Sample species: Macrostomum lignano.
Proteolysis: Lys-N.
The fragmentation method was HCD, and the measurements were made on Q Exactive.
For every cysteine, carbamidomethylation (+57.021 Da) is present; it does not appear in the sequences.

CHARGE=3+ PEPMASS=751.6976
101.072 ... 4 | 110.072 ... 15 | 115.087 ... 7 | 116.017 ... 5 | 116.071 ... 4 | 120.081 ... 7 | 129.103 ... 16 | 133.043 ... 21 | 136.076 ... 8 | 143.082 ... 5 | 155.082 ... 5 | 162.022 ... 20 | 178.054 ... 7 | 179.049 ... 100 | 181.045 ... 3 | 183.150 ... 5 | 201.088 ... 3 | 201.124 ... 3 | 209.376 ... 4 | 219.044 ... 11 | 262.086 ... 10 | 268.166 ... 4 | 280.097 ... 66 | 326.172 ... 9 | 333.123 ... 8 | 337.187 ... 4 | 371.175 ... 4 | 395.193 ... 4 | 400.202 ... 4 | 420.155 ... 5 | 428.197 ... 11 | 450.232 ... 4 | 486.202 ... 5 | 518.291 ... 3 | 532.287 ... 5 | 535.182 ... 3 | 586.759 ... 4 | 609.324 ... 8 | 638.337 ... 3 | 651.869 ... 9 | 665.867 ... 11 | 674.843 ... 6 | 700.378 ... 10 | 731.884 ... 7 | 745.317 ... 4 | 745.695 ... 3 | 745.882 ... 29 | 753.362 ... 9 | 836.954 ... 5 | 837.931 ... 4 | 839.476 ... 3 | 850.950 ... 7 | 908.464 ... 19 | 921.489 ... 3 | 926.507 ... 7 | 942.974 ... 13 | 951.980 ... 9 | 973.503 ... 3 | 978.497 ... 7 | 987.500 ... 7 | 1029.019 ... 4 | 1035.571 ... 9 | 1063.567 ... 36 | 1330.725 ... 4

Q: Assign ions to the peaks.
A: {"179.05": "y1", "280.10": "y2", "143.08": "b2", "839.48": "b9", "926.51": "b10", "1063.57": "b11", "532.29": "b11++", "609.32": "b13++", "1330.73": "b14", "665.87": "b14++", "745.88": "b15++", "850.95": "b17++", "908.46": "b18++", "951.98": "b19++", "987.50": "b20++", "262.09": "y2-H2O", "333.12": "y3-H2O", "420.16": "y4-H2O", "535.18": "y5-H2O", "745.32": "y7-H2O", "942.97": "b19-H2O++", "978.50": "b20-H2O++", "1029.02": "b21-H2O++", "115.09": "a2", "1035.57": "a11", "745.70": "precursor-H2O+++", "155.08": "int PG", "201.12": "int LS", "268.17": "int PGI", "326.17": "int PLD", "371.18": "int ICP", "428.20": "int PGIC", "486.20": "int CPLD", "638.34": "int PGICPL", "110.07": "Imm-H", "133.04": "Imm-C(cam)"}

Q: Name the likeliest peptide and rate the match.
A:
1. AAPARTTGLSHPGICPLDSATC - secure

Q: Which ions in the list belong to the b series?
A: b2, b9, b10, b11, b13, b14, b15, b17, b18, b19 and b20.

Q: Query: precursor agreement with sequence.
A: The mass error is +1.4 ppm, as the calculated m/z is 751.6965.

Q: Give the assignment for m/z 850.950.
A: Peak at m/z 850.950, assigned b17++: the first 17 residues (AAPARTTGLSHPGICPL), charge 2+.

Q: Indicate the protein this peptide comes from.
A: DOMON domain-containing protein (BOX15_Mlig017064g4, A0A267FPV2), residues 104 to 125; number of other genes with the same peptide: 4.